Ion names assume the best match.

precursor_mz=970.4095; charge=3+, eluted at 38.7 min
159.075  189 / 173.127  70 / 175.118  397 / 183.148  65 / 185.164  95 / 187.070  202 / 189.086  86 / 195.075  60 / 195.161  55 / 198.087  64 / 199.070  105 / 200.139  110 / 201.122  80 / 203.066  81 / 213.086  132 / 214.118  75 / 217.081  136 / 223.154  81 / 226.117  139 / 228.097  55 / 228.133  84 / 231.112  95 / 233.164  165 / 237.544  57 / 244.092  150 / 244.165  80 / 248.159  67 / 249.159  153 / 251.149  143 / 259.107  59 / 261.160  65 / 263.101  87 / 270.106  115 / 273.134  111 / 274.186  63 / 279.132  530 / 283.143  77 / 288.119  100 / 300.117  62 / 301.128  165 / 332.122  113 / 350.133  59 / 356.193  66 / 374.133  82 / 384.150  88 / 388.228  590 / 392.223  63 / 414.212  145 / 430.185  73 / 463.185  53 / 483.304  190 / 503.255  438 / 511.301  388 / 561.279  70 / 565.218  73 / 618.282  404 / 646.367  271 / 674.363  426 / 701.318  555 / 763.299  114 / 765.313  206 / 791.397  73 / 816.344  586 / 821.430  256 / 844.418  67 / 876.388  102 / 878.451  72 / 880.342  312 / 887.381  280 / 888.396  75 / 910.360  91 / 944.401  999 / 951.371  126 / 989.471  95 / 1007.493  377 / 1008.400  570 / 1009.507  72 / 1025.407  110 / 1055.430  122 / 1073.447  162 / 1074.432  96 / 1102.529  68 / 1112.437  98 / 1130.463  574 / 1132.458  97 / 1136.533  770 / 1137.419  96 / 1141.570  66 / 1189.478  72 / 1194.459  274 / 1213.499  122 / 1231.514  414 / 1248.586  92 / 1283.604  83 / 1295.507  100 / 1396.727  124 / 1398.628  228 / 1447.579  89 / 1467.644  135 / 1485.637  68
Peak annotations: {"y9-64": 944.401, "b9": 1136.533, "y3": 388.228, "y7-64": 816.344, "y11-64": 1130.463, "y9": 1008.400, "y6-64": 701.318, "y4": 503.255, "b5": 674.363, "y12-64": 1231.514, "y5": 618.282, "y1": 175.118, "b4": 511.301, "b8": 1007.493, "y7": 880.342, "y8-64": 887.381, "y11": 1194.459, "a5": 646.367, "b6": 821.430, "b11": 1398.628, "y6": 765.313, "a4": 483.304, "y5-17(2+)": 301.128, "a2": 233.164, "y10-64": 1073.447, "internal GEG": 244.092, "internal LHY": 414.212, "b12-18": 1467.644, "y8": 951.371, "internal ETG-18": 270.106, "internal FDS-18": 332.122, "y12": 1295.507, "internal ETG": 288.119, "y14-64": 1447.579, "b10": 1283.604, "b7": 878.451, "internal LHYF": 561.279, "b2": 261.160, "y2": 274.186, "internal FDS": 350.133}
Suggested sequence: FLLHYFGEEFDSETGEGADM[Oxidation]DDNVR
Confidence: very high, 99%
Other possibilities: none found
Mass error: -2.3 ppm
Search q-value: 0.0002
Species: Flavobacterium johnsoniae
Neutral mass: 2908.207 Da

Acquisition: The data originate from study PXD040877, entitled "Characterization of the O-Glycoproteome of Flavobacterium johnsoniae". The sample material stems from Flavobacterium johnsoniae UW101. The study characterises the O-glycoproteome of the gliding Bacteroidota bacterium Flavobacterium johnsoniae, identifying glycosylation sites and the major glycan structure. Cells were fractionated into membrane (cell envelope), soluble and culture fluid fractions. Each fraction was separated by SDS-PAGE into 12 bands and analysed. Experimental condition: strain: UW101; material: soluble fraction; extract: SDS-PAGE gel bands, trypsin digest. The proteins had been digested by trypsin. Instrument used: Orbitrap Fusion Lumos.